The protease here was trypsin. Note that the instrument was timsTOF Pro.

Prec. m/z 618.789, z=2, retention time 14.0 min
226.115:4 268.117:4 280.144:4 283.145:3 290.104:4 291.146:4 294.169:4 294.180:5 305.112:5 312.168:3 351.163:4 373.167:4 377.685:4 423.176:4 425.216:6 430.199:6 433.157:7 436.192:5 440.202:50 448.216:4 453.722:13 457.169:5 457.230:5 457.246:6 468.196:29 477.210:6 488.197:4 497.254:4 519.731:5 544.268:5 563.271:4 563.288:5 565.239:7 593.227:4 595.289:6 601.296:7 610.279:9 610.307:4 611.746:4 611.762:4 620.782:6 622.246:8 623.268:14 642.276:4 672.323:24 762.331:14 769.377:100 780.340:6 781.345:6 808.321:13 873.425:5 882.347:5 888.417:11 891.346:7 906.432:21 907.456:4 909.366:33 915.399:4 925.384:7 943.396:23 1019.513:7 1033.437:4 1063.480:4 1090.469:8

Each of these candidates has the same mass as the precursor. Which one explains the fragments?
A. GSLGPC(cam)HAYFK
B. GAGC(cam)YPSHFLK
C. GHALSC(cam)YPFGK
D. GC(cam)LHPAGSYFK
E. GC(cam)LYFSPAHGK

Answer: D

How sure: 0.99
Fragment matches: 769.377 (y7), 440.202 (a4), 468.196 (b4), 672.323 (y6), 943.396 (b9), 906.432 (y8), 762.331 (b8-H2O), 453.722 (y8 2+), 888.417 (y8-H2O), 610.279 (precursor-NH3 2+), 1090.469 (b10), 601.296 (y5), 565.239 (b5), 1019.513 (y9), 925.384 (b9-H2O), 781.345 (b8 iso1), 780.340 (b8), 457.246 (y3), 294.180 (y2), 544.268 (y4), 226.115 (int(PAG)), 915.399 (a9)